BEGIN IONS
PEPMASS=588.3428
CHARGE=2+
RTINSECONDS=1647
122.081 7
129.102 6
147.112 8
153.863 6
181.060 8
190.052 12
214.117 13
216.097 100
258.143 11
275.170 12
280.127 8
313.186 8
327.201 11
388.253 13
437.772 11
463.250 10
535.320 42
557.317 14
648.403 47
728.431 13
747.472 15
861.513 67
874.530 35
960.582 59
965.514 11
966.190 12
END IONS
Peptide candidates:
1. SQVNVIFIQK, 99%
Calculated mass: 1174.6710 Da; Cleavages seen: 8 of 9; Source protein: TCP-1 chaperonin subunit alpha (SS50377_18986, V6LAZ6); Protein positions: 271-280; Species: Spironucleus salmonicida; Observed mass: 1174.671 Da; Stretches of unproven order: S1-Q2
Labelled peaks: 216.097 b2 | 861.513 y7 | 960.582 y8 | 648.403 y5 | 535.320 y4 | 747.472 y6 | 388.253 y3 | 214.117 internal VN | 275.170 y2 | 327.201 internal NVI | 258.143 y2-NH3 | 313.186 internal VNV | 147.112 y1 | 129.102 y1-H2O

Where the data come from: Sample: Spironucleus salmonicida. Experimental condition: extract: native anti-HA co-immunoprecipitation eluate. The digest was prepared with trypsin. Spectra from Orbitrap Fusion Lumos.